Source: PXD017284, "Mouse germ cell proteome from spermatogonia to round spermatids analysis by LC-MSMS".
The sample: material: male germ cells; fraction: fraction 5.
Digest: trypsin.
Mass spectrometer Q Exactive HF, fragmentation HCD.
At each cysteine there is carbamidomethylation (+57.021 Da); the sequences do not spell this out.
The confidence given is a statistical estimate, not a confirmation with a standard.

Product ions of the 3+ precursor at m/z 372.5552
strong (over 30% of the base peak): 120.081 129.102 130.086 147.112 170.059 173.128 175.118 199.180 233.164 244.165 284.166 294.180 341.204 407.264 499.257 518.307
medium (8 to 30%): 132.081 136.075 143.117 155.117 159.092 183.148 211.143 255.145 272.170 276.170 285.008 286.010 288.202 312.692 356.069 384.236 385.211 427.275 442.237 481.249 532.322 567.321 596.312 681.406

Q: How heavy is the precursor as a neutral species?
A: 1114.644 Da = 3 × (m/z − 1.00728).

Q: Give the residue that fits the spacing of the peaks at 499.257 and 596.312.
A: The residue mass of proline (P) is 97.053, which matches the gap of 97.055.

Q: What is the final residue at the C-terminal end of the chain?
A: It is lysine (K).

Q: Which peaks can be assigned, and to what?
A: y1 147.112, Imm-F 120.081, y2 294.180, y1-H2O 129.102, y1-NH3 130.086, b5 499.257, y3 407.264, int GLRD 442.237, b4 384.236, b6 596.312, b5-H2O 481.249, y2-H2O 276.170

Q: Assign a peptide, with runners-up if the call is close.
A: GGLRDPLIFK
Match confidence: 99%